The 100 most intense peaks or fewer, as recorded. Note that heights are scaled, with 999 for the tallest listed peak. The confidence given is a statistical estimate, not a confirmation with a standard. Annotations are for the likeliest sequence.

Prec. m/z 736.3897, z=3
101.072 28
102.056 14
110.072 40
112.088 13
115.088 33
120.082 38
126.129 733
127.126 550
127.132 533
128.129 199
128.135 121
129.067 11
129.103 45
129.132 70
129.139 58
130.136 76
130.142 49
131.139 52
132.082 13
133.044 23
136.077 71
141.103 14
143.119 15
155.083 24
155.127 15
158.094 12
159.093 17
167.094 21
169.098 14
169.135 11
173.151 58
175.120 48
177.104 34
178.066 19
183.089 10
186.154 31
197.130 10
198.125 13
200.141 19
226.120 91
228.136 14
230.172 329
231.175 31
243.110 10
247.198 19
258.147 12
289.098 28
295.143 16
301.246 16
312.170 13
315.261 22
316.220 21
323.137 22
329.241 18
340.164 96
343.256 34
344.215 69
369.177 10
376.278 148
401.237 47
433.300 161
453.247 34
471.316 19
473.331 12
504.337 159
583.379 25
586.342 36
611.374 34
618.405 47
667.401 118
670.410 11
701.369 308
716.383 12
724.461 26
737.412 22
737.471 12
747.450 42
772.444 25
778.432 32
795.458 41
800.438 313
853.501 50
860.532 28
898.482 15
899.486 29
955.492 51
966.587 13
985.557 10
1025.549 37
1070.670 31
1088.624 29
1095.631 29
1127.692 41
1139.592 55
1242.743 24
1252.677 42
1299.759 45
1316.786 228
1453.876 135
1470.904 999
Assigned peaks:
126.129 → reporter ion
127.126 → reporter ion
127.132 → reporter ion
230.172 → tag ion
800.438 → b5
701.369 → b4
128.129 → reporter ion
433.300 → y2
504.337 → y3
376.278 → y1
128.135 → reporter ion
667.401 → y4
340.164 → internal PQN
130.136 → reporter ion
136.077 → imm. Y
129.132 → reporter ion
129.139 → reporter ion
1139.592 → b8
131.139 → reporter ion
955.492 → y6
130.142 → reporter ion
1252.677 → b9
795.458 → y5
1025.549 → b7
586.342 → b3
343.256 → b1
453.247 → internal PQNL
778.432 → y5-NH3
231.175 → tag ion isotope
101.072 → imm. Q
772.444 → a5
133.044 → imm. C(cam)
315.261 → a1
471.316 → b2
Candidate sequences:
- (+229.16)-LQDDVPQNLC(+57.02)QYAGK(+229.16) (0.99)
Modifications: a TMT 6/10/11-plex tag on the N-terminus, carbamidomethylation on C10 and a TMT 6/10/11-plex tag on K15
Formula: C90[13C]8H157N23[15N]2O30S
Calculated monoisotopic mass: 2206.1458 Da
Share of listed intensity explained: 61%
Cleavages seen: 13 of 14
Measured neutral mass: 2206.147 Da
Order taken from the database: P6-Q7

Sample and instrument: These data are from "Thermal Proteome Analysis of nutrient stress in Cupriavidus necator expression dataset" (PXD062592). The analysed material came from Cupriavidus necator H16. enzyme=trypsin. The peptides were measured on Q Exactive. These are deconvoluted peaks, so an ion of higher charge, the precursor included, can appear at its 1+ m/z.